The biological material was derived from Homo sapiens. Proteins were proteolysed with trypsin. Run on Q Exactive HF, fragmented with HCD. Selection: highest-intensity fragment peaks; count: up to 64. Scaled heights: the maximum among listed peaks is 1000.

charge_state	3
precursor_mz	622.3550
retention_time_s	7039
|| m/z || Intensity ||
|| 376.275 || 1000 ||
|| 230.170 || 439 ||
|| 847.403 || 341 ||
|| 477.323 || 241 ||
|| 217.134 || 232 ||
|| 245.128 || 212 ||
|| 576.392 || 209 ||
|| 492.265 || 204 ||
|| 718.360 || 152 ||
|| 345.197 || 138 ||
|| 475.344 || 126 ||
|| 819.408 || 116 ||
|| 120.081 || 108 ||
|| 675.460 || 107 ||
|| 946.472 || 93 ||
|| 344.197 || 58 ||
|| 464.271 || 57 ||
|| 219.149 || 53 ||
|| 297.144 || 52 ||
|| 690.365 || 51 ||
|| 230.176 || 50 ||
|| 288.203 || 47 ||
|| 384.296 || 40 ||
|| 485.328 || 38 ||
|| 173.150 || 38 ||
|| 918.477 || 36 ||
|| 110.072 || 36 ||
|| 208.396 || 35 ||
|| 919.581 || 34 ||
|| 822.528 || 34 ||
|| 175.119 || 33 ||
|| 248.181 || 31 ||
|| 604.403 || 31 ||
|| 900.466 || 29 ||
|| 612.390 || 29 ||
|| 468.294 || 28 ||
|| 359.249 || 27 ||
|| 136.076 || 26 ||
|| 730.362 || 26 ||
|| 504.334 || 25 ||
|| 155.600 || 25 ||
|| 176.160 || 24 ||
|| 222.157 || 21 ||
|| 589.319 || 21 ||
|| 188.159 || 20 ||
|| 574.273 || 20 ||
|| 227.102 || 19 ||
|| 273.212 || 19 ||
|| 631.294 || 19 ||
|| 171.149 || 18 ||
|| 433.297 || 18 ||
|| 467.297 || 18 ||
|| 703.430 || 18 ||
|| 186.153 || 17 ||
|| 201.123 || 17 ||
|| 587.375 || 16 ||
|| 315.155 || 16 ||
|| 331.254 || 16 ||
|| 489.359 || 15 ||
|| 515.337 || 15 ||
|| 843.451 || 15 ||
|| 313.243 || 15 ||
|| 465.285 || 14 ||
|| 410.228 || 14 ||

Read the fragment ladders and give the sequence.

In neutral form, the 3+ precursor at m/z 622.3550 has a mass of 1864.043 Da.

The y series is read from the C-terminus and starts from water plus a proton (19.018):
y1 376.275: +357.257 = K(+229.16)
y2 477.323: +101.048 = T
y3 576.392: +99.069 = V
y4 675.460: +99.068 = V
y5 822.528: +147.068 = F
y6 919.581: +97.053 = P
Mass difference, last y ion to MH+: 945.47 = residues left unassigned

Stepping through the b ions from the N-terminus, beginning from a proton (1.007):
b1 345.197: +344.190 = D with the terminal +229.16
b2 492.265: +147.068 = F
b3 589.319: +97.054 = P
b4 718.360: +129.041 = E
b5 847.403: +129.043 = E
b6 946.472: +99.069 = V

matched_peptide = [+229.1629]-DFPEEVPFVVTK[+229.1629]; calculated_mass = 1864.039 Da.

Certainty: almost certain
Fragment matches: F immonium at 120.081, int VT at 201.123, int FP-CO at 217.134, int PE at 227.102, intact tag at 230.170, int FP at 245.128, int VPF at 344.197, b1 at 345.197, y1-NH3 at 359.249, y1 at 376.275, a2 at 464.271, y2 at 477.323, b2 at 492.265, y3 at 576.392, b3 at 589.319, y4 at 675.460, a4 at 690.365, b4 at 718.360, a5 at 819.408, y5 at 822.528, b5 at 847.403, a6 at 918.477, y6 at 919.581, b6 at 946.472